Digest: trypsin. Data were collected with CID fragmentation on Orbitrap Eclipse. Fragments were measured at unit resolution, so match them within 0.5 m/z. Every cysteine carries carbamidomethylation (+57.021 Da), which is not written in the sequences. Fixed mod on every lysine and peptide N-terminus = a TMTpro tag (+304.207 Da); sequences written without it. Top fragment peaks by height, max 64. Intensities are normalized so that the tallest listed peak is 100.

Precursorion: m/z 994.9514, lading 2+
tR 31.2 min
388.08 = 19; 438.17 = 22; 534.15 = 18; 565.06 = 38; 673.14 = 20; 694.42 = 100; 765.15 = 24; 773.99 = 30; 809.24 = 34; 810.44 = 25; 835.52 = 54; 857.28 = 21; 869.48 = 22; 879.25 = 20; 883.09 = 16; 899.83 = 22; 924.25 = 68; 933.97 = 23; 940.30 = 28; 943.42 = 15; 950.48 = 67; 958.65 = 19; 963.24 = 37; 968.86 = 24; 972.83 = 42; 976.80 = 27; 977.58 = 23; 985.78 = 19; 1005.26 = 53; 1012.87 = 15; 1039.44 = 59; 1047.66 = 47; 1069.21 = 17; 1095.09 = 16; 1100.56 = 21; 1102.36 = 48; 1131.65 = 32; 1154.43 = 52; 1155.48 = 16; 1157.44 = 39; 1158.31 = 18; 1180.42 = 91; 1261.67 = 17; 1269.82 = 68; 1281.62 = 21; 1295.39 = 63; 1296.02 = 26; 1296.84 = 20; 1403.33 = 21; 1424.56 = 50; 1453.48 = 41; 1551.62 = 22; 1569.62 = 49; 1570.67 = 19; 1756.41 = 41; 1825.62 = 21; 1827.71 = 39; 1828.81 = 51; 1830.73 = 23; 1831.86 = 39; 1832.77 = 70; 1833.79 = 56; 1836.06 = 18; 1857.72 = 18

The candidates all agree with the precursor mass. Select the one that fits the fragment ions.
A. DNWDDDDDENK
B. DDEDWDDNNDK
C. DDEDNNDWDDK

Choice A, DNWDDDDDENK.

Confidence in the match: very high
Ion assignments:
ion	m/z
y2	565.06
y3	694.42
y4	809.24
y5	924.25
y6	1039.44
y7	1154.43
y8	1269.82
y10	1569.62
b2	534.15
b4	835.52
b5	950.48
b7	1180.42
b8	1295.39
b9	1424.56
y10-H2O	1551.62
p-H2O++	985.78
y7 isotope	1155.48
y10 isotope	1570.67